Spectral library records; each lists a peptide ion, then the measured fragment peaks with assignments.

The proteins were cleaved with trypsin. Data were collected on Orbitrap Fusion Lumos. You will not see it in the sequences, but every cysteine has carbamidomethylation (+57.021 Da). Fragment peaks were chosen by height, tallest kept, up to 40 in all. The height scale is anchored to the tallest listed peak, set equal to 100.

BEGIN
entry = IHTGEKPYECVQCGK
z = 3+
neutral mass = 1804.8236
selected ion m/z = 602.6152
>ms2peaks
(110.071,36) [imm H]
(129.102,56) [y1-H2O]
(147.112,6) [y1]
(159.076,5) [internal TG]
(166.061,35)
(178.133,6)
(204.134,11) [y2]
(223.155,18) [a2]
(233.128,8) [internal PY-CO]
(234.123,24)
(239.113,11) [internal HT]
(240.135,13)
(251.150,67) [b2]
(261.124,5) [internal PY]
(288.119,6) [internal TGE]
(352.197,6) [b3]
(364.164,25) [y3]
(390.164,5) [internal PYE]
(474.210,6) [y4-H2O]
(475.196,13) [y4-NH3]
(492.222,14) [y4]
(535.264,4)
(553.260,5)
(591.288,10) [y5]
(751.320,24) [y6]
(769.340,7) [y13-H2O 2+]
(769.833,5) [y13-NH3 2+]
(862.351,5) [y7-H2O]
(880.361,21) [y7]
(1043.425,17) [y8]
(1123.455,4) [y9-NH3]
(1140.479,100) [y9]
(1250.557,4) [y10-H2O]
(1268.577,20) [y10]
(1454.635,15) [y12]
(1555.684,68) [y13]
(1565.671,10)
(1674.732,87) [y14-H2O]
(1692.744,67) [y14]
(1787.816,27)
END
ID confidence: 0.99

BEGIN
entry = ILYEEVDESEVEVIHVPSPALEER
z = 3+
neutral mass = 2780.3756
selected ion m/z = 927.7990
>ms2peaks
(110.071,3) [imm H]
(136.075,17) [imm Y]
(175.119,4) [y1]
(199.180,21) [a2]
(209.139,3)
(227.175,16) [b2]
(229.118,2) [internal EV]
(249.159,4) [internal LY-CO]
(259.092,4) [internal EE]
(265.118,9) [internal YE-CO]
(277.154,4) [internal LY]
(293.112,14) [internal YE]
(304.161,6) [y2]
(350.218,3) [internal VIH]
(358.160,3) [internal EEV]
(390.240,2) [b3]
(406.197,3) [internal LYE]
(422.155,9) [internal YEE]
(535.238,3) [internal LYEE]
(560.215,3)
(671.251,3)
(689.260,5)
(714.375,4) [y6]
(788.319,6)
(898.462,100) [y8]
(997.529,23) [y9]
(1067.543,3) [y19 2+]
(1132.555,3)
(1134.587,36) [y10]
(1137.545,5)
(1196.580,2) [y21 2+]
(1247.670,18) [y11]
(1346.740,7) [y12]
(1475.778,8) [y13]
(1790.919,4) [y16]
(1919.965,5) [y17]
(2034.988,12) [y18]
(2134.055,4) [y19]
(2264.070,2)
(2555.200,7) [y22]
END
ID confidence: 0.99

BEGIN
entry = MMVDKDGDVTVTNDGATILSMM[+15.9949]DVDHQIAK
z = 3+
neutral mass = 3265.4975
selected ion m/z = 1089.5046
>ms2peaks
(104.053,15) [imm M]
(129.102,36) [y1-H2O]
(147.112,17) [y1]
(178.189,26)
(187.089,29)
(187.143,15)
(201.123,17) [y2-NH3]
(218.149,27) [y2]
(235.093,49) [a2]
(244.129,18) [internal DK]
(263.088,77) [b2]
(331.124,16) [internal TND]
(331.234,15) [y3]
(441.272,24)
(542.223,18)
(596.353,70) [y5]
(630.275,18)
(711.383,29) [y6]
(720.308,22) [b6]
(810.453,21) [y7]
(861.430,15)
(892.354,37) [b8]
(925.468,26) [y8]
(960.369,17)
(991.414,41) [b9]
(993.423,15)
(1008.508,21) [y9-CH4SO]
(1009.457,23)
(1071.520,15)
(1072.506,18) [y9]
(1074.454,62) [b10-H2O]
(1092.463,29) [b10]
(1139.558,18) [y10-CH4SO]
(1191.534,42) [b11]
(1203.553,17) [y10]
(1226.567,37)
(1290.581,100) [y11]
(1339.667,66) [y12-CH4SO]
(1403.652,23)
(1403.673,63) [y12]
END
ID confidence: 0.90
Competing matches: MMVDKDGDVTVTNDGATILSM[+15.9949]MDVDHQIAK (0.05)

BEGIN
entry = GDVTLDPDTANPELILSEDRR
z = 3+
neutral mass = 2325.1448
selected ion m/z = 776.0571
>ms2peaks
(173.055,1) [b2]
(175.119,3) [y1]
(183.113,1) [internal VT-H2O]
(187.144,3) [internal TL-CO]
(197.128,1) [internal TL-H2O]
(201.123,3) [internal VT]
(213.086,1) [internal DP]
(215.138,2) [internal TL]
(272.124,3) [b3]
(286.137,1)
(314.134,1) [internal PDT]
(330.165,3) [internal TLD]
(331.219,7) [y2]
(340.186,1) [internal PEL]
(355.160,6) [b4-H2O]
(369.176,1)
(373.171,6) [b4]
(423.224,1)
(468.244,2) [b5-H2O]
(482.188,2)
(499.209,2) [internal PDTAN]
(706.872,2) [y12 2+]
(871.458,1) [y7-NH3]
(1210.640,5) [y10-NH3]
(1227.668,6) [y10]
(1341.709,3) [y11]
(1395.668,2)
(1495.784,2) [y13-H2O]
(1513.791,26) [y13]
(1611.800,1) [y14-NH3]
(1628.817,5) [y14]
(1707.857,9) [y15-H2O]
(1725.871,100) [y15]
(1823.866,2) [y16-NH3]
(1840.897,14) [y16]
(1953.979,6) [y17]
(2055.029,5) [y18]
END
ID confidence: 0.99